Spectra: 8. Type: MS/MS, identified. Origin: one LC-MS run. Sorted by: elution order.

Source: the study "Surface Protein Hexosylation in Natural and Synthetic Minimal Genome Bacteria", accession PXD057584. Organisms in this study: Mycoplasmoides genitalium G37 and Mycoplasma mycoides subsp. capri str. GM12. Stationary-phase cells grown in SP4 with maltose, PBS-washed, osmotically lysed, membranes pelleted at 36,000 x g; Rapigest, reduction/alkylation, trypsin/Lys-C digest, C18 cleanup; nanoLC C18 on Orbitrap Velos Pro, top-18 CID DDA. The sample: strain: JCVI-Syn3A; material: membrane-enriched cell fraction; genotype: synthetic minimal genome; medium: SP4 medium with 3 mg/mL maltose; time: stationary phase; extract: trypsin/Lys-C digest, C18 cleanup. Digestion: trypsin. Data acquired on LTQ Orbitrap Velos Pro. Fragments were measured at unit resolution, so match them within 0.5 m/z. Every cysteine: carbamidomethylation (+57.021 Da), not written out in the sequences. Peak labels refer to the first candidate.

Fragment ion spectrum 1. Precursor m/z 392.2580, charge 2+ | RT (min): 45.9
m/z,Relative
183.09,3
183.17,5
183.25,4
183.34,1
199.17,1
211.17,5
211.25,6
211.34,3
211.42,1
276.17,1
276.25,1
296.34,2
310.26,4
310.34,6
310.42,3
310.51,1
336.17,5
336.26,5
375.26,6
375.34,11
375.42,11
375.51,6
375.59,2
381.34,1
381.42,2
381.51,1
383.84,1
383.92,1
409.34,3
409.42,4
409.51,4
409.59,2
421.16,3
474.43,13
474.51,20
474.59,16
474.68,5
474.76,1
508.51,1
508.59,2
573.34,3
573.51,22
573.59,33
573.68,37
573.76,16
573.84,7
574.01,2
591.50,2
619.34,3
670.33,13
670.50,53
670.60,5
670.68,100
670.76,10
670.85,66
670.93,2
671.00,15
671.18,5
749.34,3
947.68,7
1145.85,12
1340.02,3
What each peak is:
- 375.34: y3 +VTR
- 474.51: y4 +V
- 573.68: y5 +V
- 670.68: y6 +P
- 336.17: y6++
- 211.25: b2 +LP
- 310.34: b3 +V
- 409.42: b4 +V
- 508.59: b5 +V
- 591.50: b6-H2O
- 183.17: a2
Matches:
1) LPVVVTR: 0.90
Modified residues: none
Precursor mass error: +0.0 ppm

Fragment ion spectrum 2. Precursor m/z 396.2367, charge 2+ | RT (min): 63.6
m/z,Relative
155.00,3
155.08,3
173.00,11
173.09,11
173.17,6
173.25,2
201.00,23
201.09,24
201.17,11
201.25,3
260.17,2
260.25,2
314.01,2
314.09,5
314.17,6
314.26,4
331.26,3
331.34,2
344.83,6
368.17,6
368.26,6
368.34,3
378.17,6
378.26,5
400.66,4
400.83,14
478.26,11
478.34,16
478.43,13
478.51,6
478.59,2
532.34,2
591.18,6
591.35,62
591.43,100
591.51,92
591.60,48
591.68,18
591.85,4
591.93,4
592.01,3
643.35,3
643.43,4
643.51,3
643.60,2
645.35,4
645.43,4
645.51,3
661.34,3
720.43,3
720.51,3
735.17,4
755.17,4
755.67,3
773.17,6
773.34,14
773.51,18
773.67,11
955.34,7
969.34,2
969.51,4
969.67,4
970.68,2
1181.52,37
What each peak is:
- 260.17: y2 +LK
- 331.26: y3 +A
- 478.34: y4 +F
- 591.43: y5 +L
- 720.51: y6 +E
- 201.09: b2 +AE
- 532.34: b5 +LFA
- 645.43: b6 +L
- 173.09: a2
Matches:
1) AELFALK: 0.90
Modified residues: none
Precursor mass error: -0.1 ppm

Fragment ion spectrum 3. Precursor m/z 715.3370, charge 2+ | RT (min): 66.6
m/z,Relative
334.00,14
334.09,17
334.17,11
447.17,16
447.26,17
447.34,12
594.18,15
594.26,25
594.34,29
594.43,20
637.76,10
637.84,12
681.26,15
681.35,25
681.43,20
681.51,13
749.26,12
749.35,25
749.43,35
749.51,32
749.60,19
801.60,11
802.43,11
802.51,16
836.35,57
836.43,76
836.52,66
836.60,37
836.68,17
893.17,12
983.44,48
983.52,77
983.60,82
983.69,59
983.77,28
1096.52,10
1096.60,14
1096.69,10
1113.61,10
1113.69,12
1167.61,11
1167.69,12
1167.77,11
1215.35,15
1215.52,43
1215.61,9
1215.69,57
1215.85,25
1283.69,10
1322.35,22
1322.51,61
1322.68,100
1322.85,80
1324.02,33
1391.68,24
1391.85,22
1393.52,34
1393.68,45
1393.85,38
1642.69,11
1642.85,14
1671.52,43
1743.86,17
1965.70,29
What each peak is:
- 749.43: y6
- 836.43: y7 +S
- 983.60: y8 +F
- 1096.60: y9 +L
- 1167.69: y10 +A
- 334.09: b3 +DM[+15.9949]A
- 447.26: b4 +L
- 594.34: b5 +F
- 681.35: b6 +S
- 1283.69: b11
Matches:
1) DM[+15.9949]ALFSPYDVQK: 0.90
Modified residues: oxidation on M2
Precursor mass error: -0.0 ppm

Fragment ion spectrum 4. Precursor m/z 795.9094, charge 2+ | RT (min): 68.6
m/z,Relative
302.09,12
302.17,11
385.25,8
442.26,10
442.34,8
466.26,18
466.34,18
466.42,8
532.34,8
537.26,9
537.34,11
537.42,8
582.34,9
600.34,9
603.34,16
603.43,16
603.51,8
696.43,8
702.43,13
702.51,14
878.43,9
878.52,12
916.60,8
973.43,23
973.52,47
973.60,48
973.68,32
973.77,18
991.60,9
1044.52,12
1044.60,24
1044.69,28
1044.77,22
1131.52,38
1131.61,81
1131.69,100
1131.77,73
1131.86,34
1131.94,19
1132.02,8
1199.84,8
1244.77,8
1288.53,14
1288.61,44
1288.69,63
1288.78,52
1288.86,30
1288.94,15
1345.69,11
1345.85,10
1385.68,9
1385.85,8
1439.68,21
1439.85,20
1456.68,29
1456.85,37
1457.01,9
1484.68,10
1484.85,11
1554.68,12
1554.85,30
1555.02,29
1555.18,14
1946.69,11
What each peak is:
- 385.25: y3 +THK
- 532.34: y4 +F
- 603.34: y5 +A
- 702.51: y6 +V
- 916.60: y8 +DV
- 973.60: y9 +G
- 1044.69: y10 +A
- 1131.69: y11 +S
- 1244.77: y12 +I
- 1345.69: y13 +T
- 442.26: b5-H2O
- 600.34: b7-H2O
Matches:
1) SGTTISAGDVVAFTHK: 0.90
Modified residues: none
Precursor mass error: -0.4 ppm

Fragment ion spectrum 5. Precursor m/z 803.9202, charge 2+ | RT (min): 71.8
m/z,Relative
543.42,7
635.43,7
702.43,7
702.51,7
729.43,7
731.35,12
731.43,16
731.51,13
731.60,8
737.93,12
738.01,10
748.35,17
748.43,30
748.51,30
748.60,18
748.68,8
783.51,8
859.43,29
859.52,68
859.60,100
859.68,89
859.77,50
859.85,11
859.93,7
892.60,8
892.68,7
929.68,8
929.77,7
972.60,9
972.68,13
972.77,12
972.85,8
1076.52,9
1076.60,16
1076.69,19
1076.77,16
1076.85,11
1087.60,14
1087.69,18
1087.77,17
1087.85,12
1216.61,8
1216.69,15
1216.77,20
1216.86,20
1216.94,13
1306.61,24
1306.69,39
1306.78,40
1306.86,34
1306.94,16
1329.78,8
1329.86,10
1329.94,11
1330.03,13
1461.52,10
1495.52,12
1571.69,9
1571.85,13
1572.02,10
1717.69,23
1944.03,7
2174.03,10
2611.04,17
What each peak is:
- 859.60: y8
- 972.68: y9 +I
- 1087.69: y10 +D
- 1216.77: y11 +E
- 1330.03: y12 +I
- 635.43: b5
- 748.51: b6 +I
- 731.43: b6-NH3
Matches:
1) YNIEDIPVQSTISK: 0.90
Modified residues: none
Precursor mass error: +0.5 ppm

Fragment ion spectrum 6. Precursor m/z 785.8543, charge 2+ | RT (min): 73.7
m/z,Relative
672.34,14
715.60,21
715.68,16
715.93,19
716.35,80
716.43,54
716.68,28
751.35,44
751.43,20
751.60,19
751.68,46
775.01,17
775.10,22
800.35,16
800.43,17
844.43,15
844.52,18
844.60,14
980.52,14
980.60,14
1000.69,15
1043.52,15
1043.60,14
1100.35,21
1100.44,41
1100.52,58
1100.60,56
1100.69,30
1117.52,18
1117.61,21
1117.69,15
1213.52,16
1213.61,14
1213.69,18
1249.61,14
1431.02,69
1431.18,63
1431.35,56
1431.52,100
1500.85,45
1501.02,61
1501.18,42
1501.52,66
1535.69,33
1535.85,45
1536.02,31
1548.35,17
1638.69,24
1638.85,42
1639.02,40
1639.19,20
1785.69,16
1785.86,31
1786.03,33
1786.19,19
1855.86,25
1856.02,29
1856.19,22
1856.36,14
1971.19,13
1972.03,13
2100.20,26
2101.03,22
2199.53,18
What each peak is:
- 800.43: y6
- 1043.52: y8 +DQ
- 1100.52: y9 +G
- 1213.69: y10 +I
- 1249.61: b11
- 1117.61: b10-NH3
Matches:
1) LDEIGDQSFEDFR: 0.90
Modified residues: none
Precursor mass error: -0.4 ppm

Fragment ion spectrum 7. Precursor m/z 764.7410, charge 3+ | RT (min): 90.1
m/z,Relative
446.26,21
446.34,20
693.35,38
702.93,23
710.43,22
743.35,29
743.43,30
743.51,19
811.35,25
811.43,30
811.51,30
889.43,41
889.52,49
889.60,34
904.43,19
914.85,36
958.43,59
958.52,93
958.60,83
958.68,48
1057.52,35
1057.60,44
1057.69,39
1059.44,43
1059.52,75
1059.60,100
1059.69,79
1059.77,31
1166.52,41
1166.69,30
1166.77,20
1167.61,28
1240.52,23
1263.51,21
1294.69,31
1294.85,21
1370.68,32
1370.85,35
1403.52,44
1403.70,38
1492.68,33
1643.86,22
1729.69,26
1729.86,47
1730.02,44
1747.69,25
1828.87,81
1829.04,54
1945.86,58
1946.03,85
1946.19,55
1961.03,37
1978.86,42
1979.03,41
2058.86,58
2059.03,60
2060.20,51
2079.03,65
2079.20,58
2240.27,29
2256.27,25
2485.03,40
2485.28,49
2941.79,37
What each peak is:
- 446.26: y4
- 889.52: y8
- 1166.52: y10 +NY
- 1294.69: y11 +Q
- 1978.86: y17
- 1240.52: b11
- 1403.52: b12 +Y
- 1747.69: b15 +EQS
- 1946.03: b17 +VV
- 2059.03: b18 +L
- 693.35: b12-H2O++
- 1643.86: b14-NH3
- 1729.69: b15-H2O
- 914.85: b16-H2O++
- 743.35: y7-NH3 or a7
- 2060.20: b18 isotope
Matches:
1) TLVLNTENIQNYEQSVVLSK: 0.90
Modified residues: none
Precursor mass error: +0.1 ppm

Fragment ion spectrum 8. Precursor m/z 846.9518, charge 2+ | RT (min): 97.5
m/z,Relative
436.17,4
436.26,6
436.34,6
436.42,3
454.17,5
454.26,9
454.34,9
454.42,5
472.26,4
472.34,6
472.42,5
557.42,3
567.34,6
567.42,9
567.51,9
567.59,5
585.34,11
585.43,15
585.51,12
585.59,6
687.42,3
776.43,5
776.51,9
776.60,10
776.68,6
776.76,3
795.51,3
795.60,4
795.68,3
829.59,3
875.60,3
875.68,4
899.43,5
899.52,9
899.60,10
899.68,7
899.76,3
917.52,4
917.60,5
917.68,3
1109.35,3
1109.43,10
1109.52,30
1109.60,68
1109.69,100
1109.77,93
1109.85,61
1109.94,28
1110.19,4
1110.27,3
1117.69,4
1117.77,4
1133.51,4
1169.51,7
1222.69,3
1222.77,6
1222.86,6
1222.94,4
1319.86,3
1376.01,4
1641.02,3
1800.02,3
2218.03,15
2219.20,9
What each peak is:
- 776.60: y7
- 875.68: y8 +V
- 1117.77: y10 +EL
- 917.60: b8
- 1222.86: b11 +GTF
- 454.34: y4-NH3
- 1376.01: y12-H2O
- 687.42: b6-H2O
- 899.60: b8-H2O
- 1319.86: b12-NH3
Matches:
1) NGQYIELVGTFNPLK: 0.90
Modified residues: none
Precursor mass error: +0.5 ppm